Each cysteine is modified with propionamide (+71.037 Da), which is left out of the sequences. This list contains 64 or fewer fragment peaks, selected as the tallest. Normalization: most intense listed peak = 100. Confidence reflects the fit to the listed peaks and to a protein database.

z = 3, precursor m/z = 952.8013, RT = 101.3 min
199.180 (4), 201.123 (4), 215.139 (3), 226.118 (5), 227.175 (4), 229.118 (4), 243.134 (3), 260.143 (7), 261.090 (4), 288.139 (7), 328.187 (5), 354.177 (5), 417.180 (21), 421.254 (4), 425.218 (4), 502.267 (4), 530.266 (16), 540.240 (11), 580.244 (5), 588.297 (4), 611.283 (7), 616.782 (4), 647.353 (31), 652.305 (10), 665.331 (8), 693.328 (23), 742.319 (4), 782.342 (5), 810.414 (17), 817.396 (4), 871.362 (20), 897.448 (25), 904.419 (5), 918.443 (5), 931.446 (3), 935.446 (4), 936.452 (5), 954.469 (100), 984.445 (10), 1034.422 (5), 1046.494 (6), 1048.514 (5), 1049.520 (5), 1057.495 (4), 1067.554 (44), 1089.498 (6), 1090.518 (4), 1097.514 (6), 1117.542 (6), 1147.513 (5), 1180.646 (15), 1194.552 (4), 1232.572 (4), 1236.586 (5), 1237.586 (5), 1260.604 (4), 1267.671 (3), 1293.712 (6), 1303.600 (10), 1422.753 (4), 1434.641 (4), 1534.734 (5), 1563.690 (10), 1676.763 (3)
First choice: CLEIYPQQADAMELLLGSYPEFVR - near certain, 99%
Mods: only the fixed ones; Calculated mass: 2855.3874 Da; Matched intensity: 73%; Protein: Ribosomal oxygenase 1 (RIOX1, Q9H6W3); Organism: Homo sapiens; Order not fixed by the main ion series: C1-L2, P6-Q7, P20-E21, F22-R24
Ion assignments: 421.254 is y3, 647.353 is y5, 810.414 is y6, 897.448 is y7, 954.469 is y8, 1067.554 is y9, 1180.646 is y10, 1293.712 is y11, 1422.753 is y12, 288.139 is b2, 417.180 is b3, 530.266 is b4, 693.328 is b5, 918.443 is b7, 1046.494 is b8, 1117.542 is b9, 1232.572 is b10, 1303.600 is b11, 1434.641 is b12, 1563.690 is b13, 1676.763 is b14, 936.452 is y8-H2O, 260.143 is a2, 502.267 is a4, 665.331 is a5, 199.180 is int(LL-CO), 215.139 is int(LE-CO), 226.118 is int(PQ), 227.175 is int(LL), 243.134 is int(LE), 261.090 is int(ME), 354.177 is int(PQQ), 425.218 is int(PQQA), 540.240 is int(PQQAD), 611.283 is int(PQQADA)

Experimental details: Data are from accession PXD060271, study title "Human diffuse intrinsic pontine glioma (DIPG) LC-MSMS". This one is from Homo sapiens. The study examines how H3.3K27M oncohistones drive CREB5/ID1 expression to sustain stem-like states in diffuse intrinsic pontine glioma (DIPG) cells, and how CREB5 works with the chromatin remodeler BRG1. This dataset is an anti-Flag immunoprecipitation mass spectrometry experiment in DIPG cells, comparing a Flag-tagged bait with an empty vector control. The proteins had been digested by trypsin. Acquisition details: instrument Q Exactive HF, fragmentation HCD.